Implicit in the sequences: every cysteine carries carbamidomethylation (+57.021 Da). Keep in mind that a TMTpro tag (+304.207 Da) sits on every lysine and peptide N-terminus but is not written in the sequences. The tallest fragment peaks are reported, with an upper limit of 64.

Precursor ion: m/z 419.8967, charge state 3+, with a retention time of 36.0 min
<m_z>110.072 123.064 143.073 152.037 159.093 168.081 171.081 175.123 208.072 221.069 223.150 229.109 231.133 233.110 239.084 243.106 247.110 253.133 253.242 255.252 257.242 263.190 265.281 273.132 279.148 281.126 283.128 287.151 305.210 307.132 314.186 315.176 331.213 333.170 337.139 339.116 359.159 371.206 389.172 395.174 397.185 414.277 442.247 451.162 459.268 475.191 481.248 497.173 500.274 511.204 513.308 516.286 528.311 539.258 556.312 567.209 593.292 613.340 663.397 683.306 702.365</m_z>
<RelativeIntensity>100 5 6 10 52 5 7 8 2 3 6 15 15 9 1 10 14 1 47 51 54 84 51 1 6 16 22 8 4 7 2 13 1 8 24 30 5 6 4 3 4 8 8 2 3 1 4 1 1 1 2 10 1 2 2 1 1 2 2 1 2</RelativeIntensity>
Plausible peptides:
1. HNWGQGVR 0.95
PTMs: only the fixed ones
Molecular formula: C49[13C]7H85N17[15N]2O14
Theoretical neutral mass: 1256.6699 Da
Intensity explained: 25%
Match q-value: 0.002
Source protein: Derlin (LOC103161457, A0A8C2QG81)
Position in protein: 241-248
Species: Cricetulus griseus
Measured neutral mass: 1256.668 Da
Order not shown by the fragments: H1-N2, G6-R8
Matched peaks:
mz,ion
110.072,Imm-H
159.093,Imm-W
243.106,int GQG
314.186,y3-NH3
331.213,y3
414.277,a1
442.247,y4-NH3
459.268,y4
516.286,y5
528.311,a2
556.312,b2
702.365,y6

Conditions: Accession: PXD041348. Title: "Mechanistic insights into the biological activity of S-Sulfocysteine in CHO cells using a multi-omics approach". The sample originates from Cricetulus griseus. The sample: run type: fraction series; strain: CHO-K1 GS; material: cells; extract: tryptic peptides, high pH reversed-phase fraction; fraction: fraction 3. Digestion enzyme: trypsin. Data acquired on timsTOF Pro.